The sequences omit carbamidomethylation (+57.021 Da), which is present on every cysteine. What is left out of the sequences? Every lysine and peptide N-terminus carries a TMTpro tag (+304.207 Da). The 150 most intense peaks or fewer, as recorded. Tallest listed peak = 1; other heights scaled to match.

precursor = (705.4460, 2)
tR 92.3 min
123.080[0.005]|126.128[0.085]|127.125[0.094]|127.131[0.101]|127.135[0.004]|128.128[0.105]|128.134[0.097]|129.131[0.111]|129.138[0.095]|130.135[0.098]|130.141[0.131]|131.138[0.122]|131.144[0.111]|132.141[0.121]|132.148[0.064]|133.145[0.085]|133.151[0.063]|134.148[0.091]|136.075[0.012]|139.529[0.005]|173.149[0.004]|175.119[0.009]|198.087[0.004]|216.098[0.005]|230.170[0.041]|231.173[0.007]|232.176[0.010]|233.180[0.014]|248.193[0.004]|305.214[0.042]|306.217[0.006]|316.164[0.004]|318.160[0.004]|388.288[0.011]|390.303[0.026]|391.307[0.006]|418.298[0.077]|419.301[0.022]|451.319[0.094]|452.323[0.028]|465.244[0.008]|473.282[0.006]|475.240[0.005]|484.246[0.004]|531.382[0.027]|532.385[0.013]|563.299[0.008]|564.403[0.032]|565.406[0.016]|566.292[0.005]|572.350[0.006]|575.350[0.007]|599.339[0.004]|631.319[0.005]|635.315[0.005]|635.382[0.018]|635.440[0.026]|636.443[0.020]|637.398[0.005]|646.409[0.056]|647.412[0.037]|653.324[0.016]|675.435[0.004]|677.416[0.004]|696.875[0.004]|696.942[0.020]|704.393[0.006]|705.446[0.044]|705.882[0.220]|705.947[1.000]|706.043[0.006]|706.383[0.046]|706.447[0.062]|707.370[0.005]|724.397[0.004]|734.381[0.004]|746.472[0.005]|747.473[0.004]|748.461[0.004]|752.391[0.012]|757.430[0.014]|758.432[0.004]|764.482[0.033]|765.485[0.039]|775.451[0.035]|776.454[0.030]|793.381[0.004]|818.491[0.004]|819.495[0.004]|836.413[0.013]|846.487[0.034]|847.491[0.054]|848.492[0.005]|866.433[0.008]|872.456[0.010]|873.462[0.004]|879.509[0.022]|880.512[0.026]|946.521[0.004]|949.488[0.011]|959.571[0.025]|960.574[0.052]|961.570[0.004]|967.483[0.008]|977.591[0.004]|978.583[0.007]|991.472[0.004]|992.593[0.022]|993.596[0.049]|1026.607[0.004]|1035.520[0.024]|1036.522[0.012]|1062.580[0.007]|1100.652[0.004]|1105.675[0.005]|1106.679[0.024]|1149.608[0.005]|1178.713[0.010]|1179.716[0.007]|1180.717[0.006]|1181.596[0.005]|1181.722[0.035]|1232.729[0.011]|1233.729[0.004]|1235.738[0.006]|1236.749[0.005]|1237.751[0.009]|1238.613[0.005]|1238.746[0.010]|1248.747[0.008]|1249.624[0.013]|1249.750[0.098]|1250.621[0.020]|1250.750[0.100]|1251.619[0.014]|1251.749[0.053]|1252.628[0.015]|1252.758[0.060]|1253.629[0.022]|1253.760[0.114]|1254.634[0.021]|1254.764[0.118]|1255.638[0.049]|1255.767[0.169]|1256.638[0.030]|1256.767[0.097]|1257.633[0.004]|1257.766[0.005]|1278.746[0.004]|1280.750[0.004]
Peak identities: y(1) +K = 451.319; y(2) +L = 564.403; y(3) +A = 635.440; y(4) +E = 764.482; y(5) +D = 879.509; y(6) +L = 992.593; b(1) +L = 418.298; b(2) +L = 531.382; b(3) +D = 646.409; b(4) +E = 775.451; b(5) +A = 846.487; b(6) +L = 959.571; y(4)-H2O = 746.472; a(1) = 390.303; a(5) = 818.491; precursor²⁺ = 705.446; whole tag = 305.214; tag reporter = 126.128; tag reporter = 127.125; tag reporter = 127.131; tag reporter = 127.135; tag reporter = 128.128; tag reporter = 128.134; tag reporter = 129.131; tag reporter = 129.138; tag reporter = 130.135; tag reporter = 130.141; tag reporter = 131.138; tag reporter = 131.144; tag reporter = 132.141; tag reporter = 132.148; tag reporter = 133.145; tag reporter = 133.151; tag reporter = 134.148; whole tag+i = 306.217; a(1)+i = 391.307; b(1)+i = 419.301; y(1)+i = 452.323; b(2)+i = 532.385; y(2)+i = 565.406; y(3)+i = 636.443; b(3)+i = 647.412; y(4)-H2O+i = 747.473; b(4)+i = 776.454; a(5)+i = 819.495
Ranking: {"LLDEALK": 0.95, "ILDEALK": 0.05}
Mass alone cannot separate the I and L versions.
Calculated monoisotopic mass: 1408.8787 Da
Precursor error: -0.9 ppm
Matched intensity: 43%
Precursor neutral mass: 1408.877 Da
Order not shown by the fragments: none

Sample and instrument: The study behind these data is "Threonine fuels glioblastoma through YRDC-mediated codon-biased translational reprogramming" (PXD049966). The sample is from Homo sapiens. Recorded for this sample: strain: GSC456; material: glioblastoma stem cells; health: glioblastoma; fraction: 04. Protein cleavage by trypsin. The instrument in this experiment was Orbitrap Fusion Lumos; ions were fragmented by HCD.